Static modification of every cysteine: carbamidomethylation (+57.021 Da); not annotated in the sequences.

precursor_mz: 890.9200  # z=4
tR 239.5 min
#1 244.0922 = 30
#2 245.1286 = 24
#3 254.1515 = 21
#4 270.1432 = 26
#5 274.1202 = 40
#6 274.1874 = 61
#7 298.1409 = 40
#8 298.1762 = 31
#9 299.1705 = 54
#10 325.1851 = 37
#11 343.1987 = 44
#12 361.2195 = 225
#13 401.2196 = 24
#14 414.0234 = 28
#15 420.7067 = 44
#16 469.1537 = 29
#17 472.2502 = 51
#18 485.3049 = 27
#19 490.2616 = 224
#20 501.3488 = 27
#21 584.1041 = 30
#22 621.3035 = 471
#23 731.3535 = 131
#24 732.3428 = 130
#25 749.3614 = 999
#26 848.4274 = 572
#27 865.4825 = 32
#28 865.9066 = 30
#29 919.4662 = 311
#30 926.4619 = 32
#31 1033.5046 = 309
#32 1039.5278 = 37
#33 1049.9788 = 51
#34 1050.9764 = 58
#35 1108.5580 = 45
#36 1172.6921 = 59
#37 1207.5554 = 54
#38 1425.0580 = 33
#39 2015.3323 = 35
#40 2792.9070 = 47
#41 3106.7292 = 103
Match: GLATFCLDKDALRDEYDDLSDLNAVQMESVR via the M+1 peak [70%]; else GLATFCLDKDALRDEYDDLSDLN(deam)AVQMESVR [20%]
Either deamidation, or the instrument picked a heavier isotope.
Protein: Membrane-associated progesterone receptor component 2 (PGRMC2, O15173); Position in protein: 154-184; Species: Homo sapiens
Peaks accounted for (best match):
internal-CL 274.1202
y2 274.1874
internal-LNA 299.1705
b4-18 325.1851
b4 343.1987
y3 361.2195
b5-18 472.2502
b5 490.2616
y5 621.3035
y6-18 731.3535
y6-17 732.3428
y6 749.3614
y7 848.4274
y8 919.4662
y9 1033.5046
b18^2 1049.9788
b21^2 1207.5554

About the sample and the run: The sample comes from Homo sapiens. Digest: trypsin. The fragments were produced by HCD.